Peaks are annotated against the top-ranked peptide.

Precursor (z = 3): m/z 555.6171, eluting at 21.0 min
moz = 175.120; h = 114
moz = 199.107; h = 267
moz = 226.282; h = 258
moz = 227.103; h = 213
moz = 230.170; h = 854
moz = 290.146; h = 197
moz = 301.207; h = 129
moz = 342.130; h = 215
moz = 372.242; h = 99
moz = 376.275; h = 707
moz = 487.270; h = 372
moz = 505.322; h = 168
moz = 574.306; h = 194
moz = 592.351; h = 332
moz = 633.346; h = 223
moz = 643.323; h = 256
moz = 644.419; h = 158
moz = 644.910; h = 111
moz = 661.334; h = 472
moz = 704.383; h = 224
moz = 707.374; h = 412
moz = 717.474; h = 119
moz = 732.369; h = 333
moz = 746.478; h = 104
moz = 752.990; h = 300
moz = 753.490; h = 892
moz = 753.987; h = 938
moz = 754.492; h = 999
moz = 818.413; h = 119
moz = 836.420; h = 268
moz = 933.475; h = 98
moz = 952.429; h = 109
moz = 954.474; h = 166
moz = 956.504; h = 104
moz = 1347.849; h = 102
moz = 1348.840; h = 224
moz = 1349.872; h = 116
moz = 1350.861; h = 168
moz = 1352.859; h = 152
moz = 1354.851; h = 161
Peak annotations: 230.170 (intact tag), 301.207 (b1), 342.130 (internal PED), 372.242 (b2), 376.275 (y1), 487.270 (b3), 505.322 (y2), 574.306 (b4), 592.351 (y3), 643.323 (b5-H2O), 661.334 (b5), 707.374 (y4), 732.369 (b6), 818.413 (y5-H2O), 836.420 (y5), 933.475 (y6)
Shortlist:
1. [TMT6plex]-AADSSAPEDSEK[TMT6plex] | 99%
Mods: a TMT 6/10/11-plex tag on the N-terminus and a TMT 6/10/11-plex tag on K12; Monoisotopic mass: 1663.8307 Da; Precursor mass error: -0.7 ppm; Matched intensity: 44%; Cleavages seen: 11 of 11; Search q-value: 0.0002; Organism: Homo sapiens; Measured neutral mass: 1663.829 Da

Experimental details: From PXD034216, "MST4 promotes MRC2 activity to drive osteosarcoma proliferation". In terms of species, the sample is from Homo sapiens. Sample conditions: strain: SaOS-2; material: osteosarcoma cells; tmt mix: MST4 overexpression and empty vector control, three replicates each. The sample was digested using trypsin. Precursors were fragmented using HCD; instrument: Orbitrap Fusion.